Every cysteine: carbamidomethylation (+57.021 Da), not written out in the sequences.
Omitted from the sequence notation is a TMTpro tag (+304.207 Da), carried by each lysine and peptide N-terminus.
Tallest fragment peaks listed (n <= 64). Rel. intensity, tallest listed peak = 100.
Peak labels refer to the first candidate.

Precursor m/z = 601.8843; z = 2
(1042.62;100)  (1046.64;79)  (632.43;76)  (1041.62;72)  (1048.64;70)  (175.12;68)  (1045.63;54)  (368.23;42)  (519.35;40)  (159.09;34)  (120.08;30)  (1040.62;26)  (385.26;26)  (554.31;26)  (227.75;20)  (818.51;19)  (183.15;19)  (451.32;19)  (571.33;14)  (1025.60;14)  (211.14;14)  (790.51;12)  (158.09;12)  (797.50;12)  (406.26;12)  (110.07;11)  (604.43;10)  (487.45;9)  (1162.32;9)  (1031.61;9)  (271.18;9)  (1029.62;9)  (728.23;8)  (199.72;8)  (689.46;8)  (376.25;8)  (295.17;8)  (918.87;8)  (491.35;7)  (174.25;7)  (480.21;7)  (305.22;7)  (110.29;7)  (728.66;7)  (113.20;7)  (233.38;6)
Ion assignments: 632.43 = b3 | 175.12 = y1 | 368.23 = y3-NH3 | 519.35 = b2 | 159.09 = immonium W | 385.26 = y3 | 554.31 = y4-NH3 | 818.51 = b4 | 571.33 = y4 | 790.51 = a4 | 158.09 = y1-NH3 | 797.50 = y6 | 406.26 = b1 | 604.43 = a3 | 271.18 = y2-NH3 | 491.35 = a2 | 305.22 = whole tag
Interpretation: TLLWPLR [very strong]
Mods: only the fixed ones; Calculated mass: 1201.7508 Da; Mass error: +2.7 ppm; Bonds covered: 5 of 6; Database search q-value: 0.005; Protein match: Tubulin--tyrosine ligase-like protein 12 (TTLL12, Q14166); Protein's organism: Homo sapiens; Precursor neutral mass: 1201.754 Da; Peptide ends: one end was not made by the enzyme; Order not fixed by the main ion series: P5-L6

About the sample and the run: The biological source of the sample is Homo sapiens. Sample conditions: material: cells. Proteins were subjected to digestion with trypsin. Dissociation method: HCD.